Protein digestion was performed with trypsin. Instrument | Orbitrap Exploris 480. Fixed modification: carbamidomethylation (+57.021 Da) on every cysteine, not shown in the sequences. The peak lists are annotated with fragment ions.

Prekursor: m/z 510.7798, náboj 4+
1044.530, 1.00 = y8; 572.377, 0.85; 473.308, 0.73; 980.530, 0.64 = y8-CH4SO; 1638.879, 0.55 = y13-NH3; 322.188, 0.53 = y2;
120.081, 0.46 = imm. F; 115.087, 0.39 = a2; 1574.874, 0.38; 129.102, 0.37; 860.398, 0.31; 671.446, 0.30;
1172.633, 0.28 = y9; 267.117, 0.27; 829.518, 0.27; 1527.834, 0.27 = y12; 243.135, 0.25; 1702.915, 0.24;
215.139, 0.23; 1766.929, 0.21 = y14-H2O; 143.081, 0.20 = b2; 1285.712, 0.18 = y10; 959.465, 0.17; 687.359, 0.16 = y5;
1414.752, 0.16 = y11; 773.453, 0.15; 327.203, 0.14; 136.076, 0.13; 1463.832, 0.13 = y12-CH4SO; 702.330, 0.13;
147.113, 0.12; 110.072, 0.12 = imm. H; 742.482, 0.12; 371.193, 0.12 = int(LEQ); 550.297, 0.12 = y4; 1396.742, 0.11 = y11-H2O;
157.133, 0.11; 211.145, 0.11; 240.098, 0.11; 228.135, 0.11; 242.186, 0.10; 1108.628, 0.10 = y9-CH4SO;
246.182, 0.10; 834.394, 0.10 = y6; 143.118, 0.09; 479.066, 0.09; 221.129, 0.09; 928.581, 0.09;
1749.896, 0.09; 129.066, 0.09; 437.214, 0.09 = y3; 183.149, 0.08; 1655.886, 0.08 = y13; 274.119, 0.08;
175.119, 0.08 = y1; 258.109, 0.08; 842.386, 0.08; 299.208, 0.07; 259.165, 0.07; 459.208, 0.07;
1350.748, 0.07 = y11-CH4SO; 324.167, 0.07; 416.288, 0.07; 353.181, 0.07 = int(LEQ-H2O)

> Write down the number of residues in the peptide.
Length: 17 residues.

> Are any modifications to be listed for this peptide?
Yes, namely oxidation on M12.

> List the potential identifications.
AALEQLELKPIM[Oxidation]HLDFR - confident

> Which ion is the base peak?
m/z 1044.530 is due to y8, that is, the last 8 residues (PIMHLDFR), charge 1+.

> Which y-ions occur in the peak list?
y1, y2, y3, y4, y5, y6, y8, y9, y10, y11, y12 and y13.